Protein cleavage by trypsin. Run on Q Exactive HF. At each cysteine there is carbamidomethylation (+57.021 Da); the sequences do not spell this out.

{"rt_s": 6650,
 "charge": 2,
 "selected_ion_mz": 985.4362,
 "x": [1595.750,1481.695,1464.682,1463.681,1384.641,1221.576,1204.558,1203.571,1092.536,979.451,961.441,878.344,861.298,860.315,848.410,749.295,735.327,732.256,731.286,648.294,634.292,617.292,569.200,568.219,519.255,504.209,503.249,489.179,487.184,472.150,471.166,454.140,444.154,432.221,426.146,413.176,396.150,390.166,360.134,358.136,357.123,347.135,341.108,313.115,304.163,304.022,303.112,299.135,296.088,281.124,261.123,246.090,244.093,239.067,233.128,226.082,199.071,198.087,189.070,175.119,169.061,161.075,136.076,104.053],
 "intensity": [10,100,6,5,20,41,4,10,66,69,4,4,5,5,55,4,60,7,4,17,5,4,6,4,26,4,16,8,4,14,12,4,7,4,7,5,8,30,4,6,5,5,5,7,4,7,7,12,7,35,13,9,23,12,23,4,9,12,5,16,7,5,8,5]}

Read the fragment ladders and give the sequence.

A precursor at m/z 985.4362 with charge 2+ means a neutral mass of 1968.858 Da.

We read the y series from the C-terminus, starting from water plus a proton (19.018):
y1 175.119: +156.101 = R
y2 304.163: +129.044 = E
y3 432.221: +128.058 = Q
y4 519.255: +87.034 = S
y5 648.294: +129.039 = E
y6 735.327: +87.033 = S
y7 848.410: +113.083 = L/I
y8 979.451: +131.041 = M
y9 1092.536: +113.085 = L/I
y10 1221.576: +129.040 = E
y11 1384.641: +163.065 = Y
y12 1481.695: +97.054 = P
y13 1595.750: +114.055 = N
Beyond the last y ion, up to the whole peptide (MH+): 374.12 = an unresolved gap

The b ions, taken from the N-terminus, build up from a proton (1.007):
b ion 244.093: +243.086 = a gap that fits D + Q, or E + N, or G + W (order open)
b ion 489.179: +245.086 = a gap that fits M + N (order open)
b ion 749.295: +260.116 = a gap that fits L/I + M(+15.99), or P + Y (order open)
b ion 878.344: +129.049 = E

The complement of y 1595.750 lies 131.03 from b 244.093: M

So far the sequence reads <gap 243.086>MNPYELMLSESQER, with masses in place of the unread parts. Read L as L or I.

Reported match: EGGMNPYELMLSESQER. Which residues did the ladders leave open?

- EGG: calculated 243.086, observed 243.086
Peptide mass: 1968.856 Da (calculated).

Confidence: 99%
Matched peaks: Imm-M 104.053; Imm-Y 136.076; int GM-CO 161.075; b2-H2O 169.061; y1 175.119; int GM 189.070; b3-H2O 226.082; int PY-CO 233.128; b3 244.093; int MN 246.090; int PY 261.123; int GMN 303.112; y2 304.163; b4-H2O 357.123; int GGMN 360.134; int PYE 390.166; y3 432.221; b5-H2O 471.166; b5-NH3 472.150; b5 489.179; int PYEL 503.249; int NPYE 504.209; y4 519.255; b6-H2O 568.219; b6-NH3 569.200; int PYELM 634.292; y5 648.294; b7-H2O 731.286; y6 735.327; b7 749.295; y7 848.410; b8 878.344; y8-H2O 961.441; y8 979.451; y9 1092.536; y10-H2O 1203.571; y10-NH3 1204.558; y10 1221.576; y11 1384.641; y12-H2O 1463.681; y12-NH3 1464.682; y12 1481.695; y13 1595.750